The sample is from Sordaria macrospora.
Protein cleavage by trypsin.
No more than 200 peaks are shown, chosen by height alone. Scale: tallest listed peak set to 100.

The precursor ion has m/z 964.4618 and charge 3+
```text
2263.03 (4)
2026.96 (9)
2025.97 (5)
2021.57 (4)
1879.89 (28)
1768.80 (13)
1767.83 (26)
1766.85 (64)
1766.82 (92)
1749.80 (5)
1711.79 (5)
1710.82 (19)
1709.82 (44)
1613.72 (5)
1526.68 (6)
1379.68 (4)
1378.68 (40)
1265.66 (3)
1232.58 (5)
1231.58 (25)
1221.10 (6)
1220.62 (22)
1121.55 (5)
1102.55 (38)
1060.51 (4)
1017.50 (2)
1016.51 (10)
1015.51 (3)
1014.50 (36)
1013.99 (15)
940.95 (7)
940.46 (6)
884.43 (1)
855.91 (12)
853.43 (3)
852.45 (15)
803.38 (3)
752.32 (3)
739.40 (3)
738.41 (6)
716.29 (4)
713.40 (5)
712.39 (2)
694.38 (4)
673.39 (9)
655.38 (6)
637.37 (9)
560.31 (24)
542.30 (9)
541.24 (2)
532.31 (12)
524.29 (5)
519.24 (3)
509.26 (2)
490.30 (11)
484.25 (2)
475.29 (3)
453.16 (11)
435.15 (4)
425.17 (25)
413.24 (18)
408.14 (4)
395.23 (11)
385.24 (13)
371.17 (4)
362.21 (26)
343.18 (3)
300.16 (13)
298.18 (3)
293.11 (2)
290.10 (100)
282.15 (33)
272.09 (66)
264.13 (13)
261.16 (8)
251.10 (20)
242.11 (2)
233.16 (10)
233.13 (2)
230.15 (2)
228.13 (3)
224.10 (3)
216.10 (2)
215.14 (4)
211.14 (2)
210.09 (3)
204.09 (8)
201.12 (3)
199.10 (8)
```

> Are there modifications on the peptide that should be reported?
No, none.

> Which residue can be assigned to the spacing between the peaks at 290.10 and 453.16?
Difference 163.06, in line with tyrosine (Y) (residue mass 163.06).

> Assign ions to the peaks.
362.21 y3 +NTK, 490.30 y4 +K, 637.37 y5 +F, 738.41 y6 +T, 852.45 y7 +N, 1102.55 y9 +SY, 1231.58 y10 +E, 1378.68 y11 +F, 1709.82 y14 +PSF, 1766.85 y15 +G, 1879.89 y16 +I, 940.46 y16++, 2026.96 y17 +F, 1013.99 y17++, 290.10 b3 +SSD, 453.16 b4 +Y, 752.32 b7 +PTT, 230.15 y2-H2O, 1749.80 y15-NH3, 272.09 b3-H2O, 435.15 b4-H2O, 425.17 a4, 215.14 internal TI, 216.10 internal NT, 224.10 internal GPS-H2O, 233.16 internal IF-CO, 242.11 internal GPS, 251.10 internal SY, 261.16 internal IF, 282.15 internal PTT-H2O, 300.16 internal PTT, 413.24 internal PTTI, 475.29 internal TIFI, 560.31 internal PTTIF, 673.39 internal PTTIFI, 1232.58 y10 M+1, 1379.68 y11 M+1, 1710.82 y14 M+1

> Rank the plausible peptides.
SSDYPTTIFIGPSFFESYNTFKNTK [0.99]